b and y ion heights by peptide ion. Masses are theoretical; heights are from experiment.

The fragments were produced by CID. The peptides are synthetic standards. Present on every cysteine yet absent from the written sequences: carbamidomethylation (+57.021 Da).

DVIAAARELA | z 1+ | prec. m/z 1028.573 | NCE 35
399.2238	2	b(4)
470.2609	3	b(5)
488.2827	1	y(4)
541.2980	2	b(6)
559.3198	1	y(5)
630.3569	2	y(6)
697.3992	11	b(7)
701.3940	2	y(7)
814.4781	3	y(8)
826.4418	12	b(8)
913.5466	100	y(9)
939.5258	9	b(9)

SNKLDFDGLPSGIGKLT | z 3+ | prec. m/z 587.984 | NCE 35
233.1496	2	y(2)
330.1772	4	b(3)
361.2445	1	y(3)
386.7318	100	y(8)^2
418.2660	10	y(4)
439.2061	2	b(8)^2
443.2613	2	b(4)
495.7482	24	b(9)^2
529.2980	1	y(11)^2
531.3501	5	y(5)
544.2745	3	b(10)^2
558.2882	2	b(5)
616.3013	3	b(12)^2
672.8433	8	b(13)^2
675.4036	7	y(7)
701.3541	2	b(14)^2
705.3566	1	b(6)
765.4016	28	b(15)^2
772.4564	44	y(8)
820.3835	3	b(7)
821.9436	66	b(16)^2
877.4050	8	b(8)
990.4891	58	b(9)

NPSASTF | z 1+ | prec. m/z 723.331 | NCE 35
212.1030	7	b(2)
267.1339	2	y(2)
299.1350	13	b(3)
354.1660	13	y(3)
370.1721	52	b(4)
425.2031	8	y(4)
457.2041	79	b(5)
512.2351	16	y(5)
558.2518	100	b(6)
609.2878	84	y(6)

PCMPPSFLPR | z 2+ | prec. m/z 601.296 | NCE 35
258.0907	30	b(2)
272.1717	6	y(2)
358.7081	3	y(6)^2
385.2558	10	y(3)
389.1312	32	b(3)
407.2345	11	y(7)^2
472.7548	8	y(8)^2
486.1839	30	b(4)
532.3242	3	y(4)
552.7701	8	y(9)^2
583.2367	68	b(5)
619.3562	2	y(5)
716.4090	10	y(6)
813.4617	100	y(7)
817.3372	5	b(7)
930.4212	5	b(8)
944.5023	35	y(8)
1027.4740	3	b(9)
1104.5328	2	y(9)

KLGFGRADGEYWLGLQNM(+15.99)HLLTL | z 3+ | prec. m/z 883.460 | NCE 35
423.2350	12	b(8)^2
516.2671	4	b(10)^2
578.3132	1	y(10)^2
596.3766	3	y(5)
597.7988	6	b(11)^2
634.8552	1	y(11)^2
659.3987	3	b(6)
690.8384	13	b(12)^2
727.8948	3	y(12)^2
730.4359	21	b(7)
743.4120	4	y(6)
747.3804	100	b(13)^2
775.8912	15	b(14)^2
809.4265	7	y(13)^2
832.4332	38	b(15)^2
845.4628	10	b(8)
857.4550	13	y(7)
873.9478	3	y(14)^2
896.4625	19	b(16)^2
902.4843	3	b(9)
953.4839	10	b(17)^2
985.5135	9	y(8)
995.4906	1	y(17)^2
1027.0016	4	b(18)^2
1031.5269	6	b(10)
1073.5411	1	y(18)^2
1095.5311	16	b(19)^2
1098.5975	6	y(9)
1102.0519	3	y(19)^2
1152.0731	28	b(20)^2
1155.6190	31	y(10)
1194.5902	10	b(11)
1204.0968	18	y(21)^2
1208.6151	79	b(21)^2
1259.1390	4	b(22)^2
1260.6388	13	y(22)^2
1268.7031	9	y(11)
1380.6696	4	b(12)
1454.7825	1	y(12)
1493.7535	3	b(13)

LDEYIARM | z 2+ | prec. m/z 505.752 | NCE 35
150.0583	9	y(1)
229.1183	61	b(2)
245.6440	9	y(4)^2
306.1594	31	y(2)
327.1756	1	y(5)^2
358.1609	47	b(3)
377.1966	100	y(3)
391.6969	8	y(6)^2
431.2269	56	b(7)^2
449.2104	19	y(7)^2
490.2806	99	y(4)
521.2242	33	b(4)
634.3083	34	b(5)
653.3439	71	y(5)
705.3454	15	b(6)
782.3865	96	y(6)
861.4465	52	b(7)
897.4135	16	y(7)

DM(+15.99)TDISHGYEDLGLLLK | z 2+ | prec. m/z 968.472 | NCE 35
373.2809	13	y(3)
479.1442	13	b(4)
543.3865	13	y(5)
592.2283	7	b(5)
629.3455	13	y(11)^2
656.4705	93	y(6)
672.8615	13	y(12)^2
725.7932	33	b(13)^2
729.4036	20	y(13)^2
771.4974	20	y(7)
782.3352	33	b(14)^2
786.9171	20	y(14)^2
816.3193	20	b(7)
837.4409	40	y(15)^2
838.8773	20	b(15)^2
873.3407	13	b(8)
895.4193	13	b(16)^2
900.5400	27	y(8)
910.9586	80	y(16)^2
1036.4041	13	b(9)
1063.6034	20	y(9)
1120.6249	100	y(10)
1165.4467	20	b(10)
1257.6837	67	y(11)
1280.4736	67	b(11)
1344.7158	87	y(12)
1393.5576	13	b(12)
1450.5791	13	b(13)
1457.7998	13	y(13)
1563.6632	20	b(14)
1676.7472	20	b(15)
1789.8313	7	b(16)

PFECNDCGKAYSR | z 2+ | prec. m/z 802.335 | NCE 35
245.1284	7	b(2)
262.1510	10	y(2)
374.1711	15	b(3)
421.2029	2	y(7)^2
425.2143	27	y(3)
478.7164	2	y(8)^2
496.2514	55	y(4)
534.2017	10	b(4)
535.7378	3	y(9)^2
590.2315	1	b(10)^2
615.7532	29	y(10)^2
624.3464	9	y(5)
648.2446	7	b(5)
671.7632	39	b(11)^2
680.2744	65	y(11)^2
681.3679	36	y(6)
715.2792	2	b(12)^2
753.8087	51	y(12)^2
763.2715	68	b(6)
841.3985	100	y(7)
923.3022	4	b(7)
956.4254	24	y(8)
980.3237	2	b(8)
1070.4684	25	y(9)
1108.4187	20	b(9)
1179.4558	11	b(10)
1230.4990	37	y(10)
1342.5190	17	b(11)
1359.5416	18	y(11)
1429.5511	5	b(12)
1506.6100	1	y(12)

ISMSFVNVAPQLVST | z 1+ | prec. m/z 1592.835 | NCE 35
644.3614	46	y(6)
715.3985	43	y(7)
779.3756	2	b(7)
814.4669	5	y(8)
878.4440	7	b(8)
928.5098	7	y(9)
949.4811	35	b(9)
1027.5782	4	y(10)
1174.5925	11	b(11)
1261.6787	5	y(12)
1287.6765	37	b(12)
1386.7450	100	b(13)
1392.7191	3	y(13)
1473.7770	29	b(14)
1479.7512	1	y(14)